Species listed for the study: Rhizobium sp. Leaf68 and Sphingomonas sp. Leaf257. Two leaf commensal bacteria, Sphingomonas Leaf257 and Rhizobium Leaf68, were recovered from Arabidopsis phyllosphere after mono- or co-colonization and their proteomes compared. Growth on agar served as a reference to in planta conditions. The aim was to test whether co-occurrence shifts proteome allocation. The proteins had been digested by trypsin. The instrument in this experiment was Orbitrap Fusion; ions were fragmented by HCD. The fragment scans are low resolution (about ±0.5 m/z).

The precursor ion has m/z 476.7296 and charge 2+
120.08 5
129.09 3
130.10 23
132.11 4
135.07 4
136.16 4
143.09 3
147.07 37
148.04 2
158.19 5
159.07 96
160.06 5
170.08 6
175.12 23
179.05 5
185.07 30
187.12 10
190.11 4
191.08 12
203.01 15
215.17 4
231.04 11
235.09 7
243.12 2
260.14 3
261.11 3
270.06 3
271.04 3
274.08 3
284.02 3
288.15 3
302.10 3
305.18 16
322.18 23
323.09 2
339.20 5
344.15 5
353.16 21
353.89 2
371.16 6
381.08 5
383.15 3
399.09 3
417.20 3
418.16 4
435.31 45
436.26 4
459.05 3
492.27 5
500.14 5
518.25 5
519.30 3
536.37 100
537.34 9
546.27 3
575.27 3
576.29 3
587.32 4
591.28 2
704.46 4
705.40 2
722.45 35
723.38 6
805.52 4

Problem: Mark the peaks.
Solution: 175.12 = y1+; 322.18 = y2+; 435.31 = y3+; 536.37 = y4+; 722.45 = y5+; 231.04 = b2+; 417.20 = b3+; 518.25 = b4+; 158.19 = y1-NH3+; 305.18 = y2-NH3+; 704.46 = y5-H2O+; 399.09 = b3-H2O+; 500.14 = b4-H2O+; 203.01 = a2+; 120.08 = immonium F; 159.07 = immonium W; 436.26 = y3+ M+1; 537.34 = y4+ M+1; 723.38 = y5+ M+1

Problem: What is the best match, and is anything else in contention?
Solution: DDWTIFR
Chance of being right: 0.99

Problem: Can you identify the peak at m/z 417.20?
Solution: Identity of m/z 417.20: b3+ - the first 3 residues (DDW), charge 1+.